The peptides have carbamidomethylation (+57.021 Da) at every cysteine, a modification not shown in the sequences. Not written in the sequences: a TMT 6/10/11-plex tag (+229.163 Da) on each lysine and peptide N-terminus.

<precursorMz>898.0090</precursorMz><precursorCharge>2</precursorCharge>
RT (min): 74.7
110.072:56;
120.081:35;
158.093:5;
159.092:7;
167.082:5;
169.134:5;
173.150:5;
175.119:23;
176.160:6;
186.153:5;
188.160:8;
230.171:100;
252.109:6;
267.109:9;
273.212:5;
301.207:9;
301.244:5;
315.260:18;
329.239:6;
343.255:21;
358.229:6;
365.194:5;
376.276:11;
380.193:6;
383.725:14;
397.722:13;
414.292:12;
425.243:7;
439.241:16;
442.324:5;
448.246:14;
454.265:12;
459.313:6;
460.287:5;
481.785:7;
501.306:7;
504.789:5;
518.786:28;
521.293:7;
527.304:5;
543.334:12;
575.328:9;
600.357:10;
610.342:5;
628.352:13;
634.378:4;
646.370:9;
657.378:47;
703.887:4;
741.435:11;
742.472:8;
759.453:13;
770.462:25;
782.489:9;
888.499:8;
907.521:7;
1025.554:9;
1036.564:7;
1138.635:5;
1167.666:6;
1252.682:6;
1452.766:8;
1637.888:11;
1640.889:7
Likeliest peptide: LAENIHELWALTR
Certainty: very strong
Modified residues: only the fixed ones
Chemical formula: C79[13C]4H132N21[15N]O22
Calculated monoisotopic mass: 1793.9991 Da
Error: +2.4 ppm
Protein: Ryanodine receptor 1 (Ryr1, E9PZQ0)
Species: Mus musculus
Precursor neutral mass: 1794.003 Da
What each peak is: y1+ at 175.119 | y4+ at 460.287 | y5+ at 646.370 | y6+ at 759.453 | y7+ at 888.499 | y8+ at 1025.554 | y9+ at 1138.635 | y10+ at 1252.682 | y12+ at 1452.766 | b1+ at 343.255 | b2+ at 414.292 | b3+ at 543.334 | b4+ at 657.378 | b5+ at 770.462 | b6+ at 907.521 | b6++ at 454.265 | b7+ at 1036.564 | b7++ at 518.786 | b8++ at 575.328 | b10++ at 703.887 | y1-NH3+ at 158.093 | y5-H2O+ at 628.352 | y6-H2O+ at 741.435 | a1+ at 315.260 | a5+ at 742.472 | int(HE) at 267.109 | int(NIH) at 365.194 | int(IHE) at 380.193 | immonium H at 110.072 | immonium W at 159.092 | intact tag at 230.171

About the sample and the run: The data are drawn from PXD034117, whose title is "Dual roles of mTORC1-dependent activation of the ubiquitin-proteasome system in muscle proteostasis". Organism of origin: Mus musculus. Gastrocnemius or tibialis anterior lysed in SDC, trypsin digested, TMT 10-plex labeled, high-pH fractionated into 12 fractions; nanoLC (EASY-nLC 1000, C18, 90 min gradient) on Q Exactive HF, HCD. The sample: material: skeletal muscle. The digestion used trypsin. Data were collected on Q Exactive HF.